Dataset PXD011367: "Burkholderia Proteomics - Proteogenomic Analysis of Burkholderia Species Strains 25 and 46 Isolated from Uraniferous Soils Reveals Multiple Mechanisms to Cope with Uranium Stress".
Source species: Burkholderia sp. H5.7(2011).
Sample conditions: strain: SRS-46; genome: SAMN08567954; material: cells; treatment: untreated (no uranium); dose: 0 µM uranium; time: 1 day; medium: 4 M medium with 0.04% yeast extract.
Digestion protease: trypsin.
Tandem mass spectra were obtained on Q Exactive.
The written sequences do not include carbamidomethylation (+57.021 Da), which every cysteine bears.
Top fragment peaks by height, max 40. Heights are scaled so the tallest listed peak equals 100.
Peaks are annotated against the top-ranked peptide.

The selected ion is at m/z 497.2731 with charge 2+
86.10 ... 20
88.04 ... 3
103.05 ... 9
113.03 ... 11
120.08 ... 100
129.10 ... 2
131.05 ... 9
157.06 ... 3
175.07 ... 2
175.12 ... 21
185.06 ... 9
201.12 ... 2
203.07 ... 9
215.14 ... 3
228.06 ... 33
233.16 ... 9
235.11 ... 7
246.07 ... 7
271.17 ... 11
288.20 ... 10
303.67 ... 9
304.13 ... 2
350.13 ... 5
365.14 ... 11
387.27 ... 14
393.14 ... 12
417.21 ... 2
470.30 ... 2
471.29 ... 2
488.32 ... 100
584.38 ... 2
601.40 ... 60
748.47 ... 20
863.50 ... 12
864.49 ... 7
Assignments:
- 175.12: y1
- 288.20: y2
- 387.27: y3
- 488.32: y4
- 601.40: y5
- 748.47: y6
- 863.50: y7
- 131.05: b1
- 246.07: b2
- 393.14: b3
- 271.17: y2-NH3
- 471.29: y4-NH3
- 584.38: y5-NH3
- 228.06: b2-H2O
- 103.05: a1
- 365.14: a3
- 201.12: int. TV
- 215.14: int. IT
- 86.10: imm L/I
- 88.04: imm D
- 120.08: imm F
Possible peptides:
* [Carbamyl]-SDFITVLR | 90%
Modified residues: carbamylation on the N-terminus
Formula: C44H72N12O14
Theoretical neutral mass: 992.5291 Da
Explained intensity: 85%
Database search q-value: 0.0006
Measured neutral mass: 992.532 Da